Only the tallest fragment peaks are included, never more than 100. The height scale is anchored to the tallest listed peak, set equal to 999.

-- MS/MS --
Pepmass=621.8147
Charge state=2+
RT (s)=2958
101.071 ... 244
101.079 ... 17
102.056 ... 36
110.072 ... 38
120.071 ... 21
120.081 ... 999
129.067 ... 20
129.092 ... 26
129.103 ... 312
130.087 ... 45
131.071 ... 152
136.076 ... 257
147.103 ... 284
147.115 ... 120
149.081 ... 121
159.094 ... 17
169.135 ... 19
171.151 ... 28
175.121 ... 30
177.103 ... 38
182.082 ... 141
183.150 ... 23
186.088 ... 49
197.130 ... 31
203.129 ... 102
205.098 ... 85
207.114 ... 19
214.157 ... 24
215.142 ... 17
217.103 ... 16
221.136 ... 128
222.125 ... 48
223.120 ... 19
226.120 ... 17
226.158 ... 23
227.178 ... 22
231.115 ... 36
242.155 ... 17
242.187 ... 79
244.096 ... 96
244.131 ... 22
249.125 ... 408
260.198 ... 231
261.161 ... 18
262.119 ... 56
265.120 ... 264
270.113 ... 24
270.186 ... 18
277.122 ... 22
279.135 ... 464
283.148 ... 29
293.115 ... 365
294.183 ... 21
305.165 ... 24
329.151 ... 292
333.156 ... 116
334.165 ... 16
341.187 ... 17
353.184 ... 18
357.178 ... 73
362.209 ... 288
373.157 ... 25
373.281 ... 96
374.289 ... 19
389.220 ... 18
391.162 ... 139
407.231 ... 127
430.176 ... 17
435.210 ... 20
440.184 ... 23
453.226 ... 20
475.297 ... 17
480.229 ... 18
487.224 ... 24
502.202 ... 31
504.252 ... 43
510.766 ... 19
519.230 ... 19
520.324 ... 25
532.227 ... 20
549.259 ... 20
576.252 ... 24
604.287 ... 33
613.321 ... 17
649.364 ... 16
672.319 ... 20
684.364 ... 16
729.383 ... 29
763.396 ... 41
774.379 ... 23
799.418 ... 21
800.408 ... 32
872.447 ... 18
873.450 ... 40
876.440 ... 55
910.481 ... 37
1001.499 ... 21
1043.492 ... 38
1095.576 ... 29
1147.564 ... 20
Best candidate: FGQFNEIKPY
Posterior probability: 99%
Monoisotopic mass: 1241.6081 Da
Error: +5.4 ppm
Backbone bonds with an ion: 7 of 9
Residues whose order the peaks leave open: F1-G2, E6-I7
Fragment annotation: imm. Q 101.071; imm. E 102.056; imm. F 120.081; imm. Y 136.076; a2+ 177.103; y1+ 182.082; b2+ 205.098; y2+ 279.135; a3+ 305.165; b3+ 333.156; internal NEI 357.178; y3-H2O+ 389.220; internal FNE 391.162; y3+ 407.231; b4+ 480.229; y8-H2O++ 510.766; b5-H2O+ 576.252; y5+ 649.364; y6+ 763.396; y7+ 910.481

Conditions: organism=Saccharomyces cerevisiae. Sample conditions: material: mitochondria; genotype: fmp40 deletion; method: Orbitrap Exploris 480, DDA positive mode. Proteins were cut into peptides with trypsin. Method used for fragmentation: HCD.